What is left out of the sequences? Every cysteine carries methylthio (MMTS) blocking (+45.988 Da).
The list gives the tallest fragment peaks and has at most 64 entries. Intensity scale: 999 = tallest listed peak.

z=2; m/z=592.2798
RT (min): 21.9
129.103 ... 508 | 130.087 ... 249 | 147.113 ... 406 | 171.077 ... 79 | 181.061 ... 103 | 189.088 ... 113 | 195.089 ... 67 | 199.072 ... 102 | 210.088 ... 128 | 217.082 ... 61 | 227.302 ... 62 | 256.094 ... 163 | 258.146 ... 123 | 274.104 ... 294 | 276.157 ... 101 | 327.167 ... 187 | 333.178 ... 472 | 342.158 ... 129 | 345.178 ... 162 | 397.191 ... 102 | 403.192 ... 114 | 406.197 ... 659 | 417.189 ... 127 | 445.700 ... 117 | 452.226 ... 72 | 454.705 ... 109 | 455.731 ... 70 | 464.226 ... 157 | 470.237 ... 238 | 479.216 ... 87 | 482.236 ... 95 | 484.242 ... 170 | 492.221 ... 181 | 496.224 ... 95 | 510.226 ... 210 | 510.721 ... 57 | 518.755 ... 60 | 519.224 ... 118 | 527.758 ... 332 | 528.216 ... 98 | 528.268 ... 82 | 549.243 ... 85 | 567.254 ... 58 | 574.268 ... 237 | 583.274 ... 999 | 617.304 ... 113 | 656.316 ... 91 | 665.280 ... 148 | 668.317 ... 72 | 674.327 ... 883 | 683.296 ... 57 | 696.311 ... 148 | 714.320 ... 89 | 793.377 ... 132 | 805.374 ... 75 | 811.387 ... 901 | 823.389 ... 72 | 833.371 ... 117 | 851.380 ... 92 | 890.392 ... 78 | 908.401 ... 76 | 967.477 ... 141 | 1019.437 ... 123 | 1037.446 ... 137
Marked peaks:
- y1-H2O, 129.103
- y1-NH3, 130.087
- y1, 147.113
- a2, 189.088
- internal-HG, 195.089
- b2-H2O, 199.072
- b2, 217.082
- b3-H2O, 256.094
- y2-H2O, 258.146
- b3, 274.104
- y2, 276.157
- y3, 333.178
- internal-HGF, 342.158
- y7-H2O^2+, 397.191
- y7^2+, 406.197
- b8-H2O^2+, 417.189
- b9-H2O^2+, 445.700
- y4-H2O, 452.226
- b9^2+, 454.705
- y8^2+, 455.731
- y4, 470.237
- internal-HGFH, 479.216
- y9^2+, 484.242
- b5-H2O, 492.221
- y10-H2O^2+, 518.755
- b10^2+, 519.224
- y10^2+, 527.758
- b6-H2O, 549.243
- b6, 567.254
- precursor-H2O^2+, 583.274
- y5, 617.304
- y6-H2O, 656.316
- y6, 674.327
- b7-H2O, 696.311
- b7, 714.320
- y7-H2O, 793.377
- y7, 811.387
- a8, 823.389
- b8-H2O, 833.371
- b8, 851.380
- b9-H2O, 890.392
- b9, 908.401
- y9, 967.477
- b10-H2O, 1019.437
- b10, 1037.446
First choice: ESGVHGFHGEK
Assignment confidence: 0.99
Modifications: none; Elemental formula: C51H74N16O17; Precursor error: +2.8 ppm; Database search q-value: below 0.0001; Precursor neutral mass: 1182.545 Da; Order not fixed by the main ion series: none

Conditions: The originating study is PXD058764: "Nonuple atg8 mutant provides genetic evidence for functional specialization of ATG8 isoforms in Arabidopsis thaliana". Sample from Arabidopsis thaliana. Conditions of this sample: strain: Col-0; material: seedlings, 7-day-old; extract: streptavidin pull-down of biotinylated proteins, on-bead trypsin digest. The enzyme used for digestion was trypsin. Acquisition: HCD on Orbitrap Exploris 480.